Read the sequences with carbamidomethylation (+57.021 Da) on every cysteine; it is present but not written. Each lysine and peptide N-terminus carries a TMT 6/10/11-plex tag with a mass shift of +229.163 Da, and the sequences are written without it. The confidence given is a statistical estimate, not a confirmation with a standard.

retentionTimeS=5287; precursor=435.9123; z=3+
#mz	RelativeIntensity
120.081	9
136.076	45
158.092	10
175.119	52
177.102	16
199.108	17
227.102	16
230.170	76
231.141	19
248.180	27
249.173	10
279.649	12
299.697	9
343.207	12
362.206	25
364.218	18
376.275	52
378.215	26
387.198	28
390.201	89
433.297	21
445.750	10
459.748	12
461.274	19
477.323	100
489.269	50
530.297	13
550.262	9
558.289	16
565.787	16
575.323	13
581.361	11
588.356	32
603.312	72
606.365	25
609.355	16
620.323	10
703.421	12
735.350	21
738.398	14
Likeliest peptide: CVNPETK - 99%
Modified residues: only the fixed ones
Monoisotopic mass: 1304.7164 Da
Explained intensity: 56%
Bond coverage: 6 of 6
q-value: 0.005
Organism: Homo sapiens
Order taken from the database: none
Peak labels: {"477.323": "y2", "390.201": "b1", "230.170": "intact tag", "603.312": "b3", "376.275": "y1", "489.269": "b2", "588.356": "y3-H2O", "362.206": "a1", "606.365": "y3", "461.274": "a2", "199.108": "internal-PE-CO", "227.102": "internal-PE", "703.421": "y4", "343.207": "y4-H2O++"}

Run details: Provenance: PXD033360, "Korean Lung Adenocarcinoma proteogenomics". The sample is from Homo sapiens. Sample conditions: material: lung tissue; clinical group: never-smoker lung adenocarcinoma without EGFR or ALK alteration; extract: tryptic peptides, high-pH reversed-phase fraction, global proteome; fraction: 10. The protease here was trypsin. Data were collected with HCD fragmentation on Q Exactive.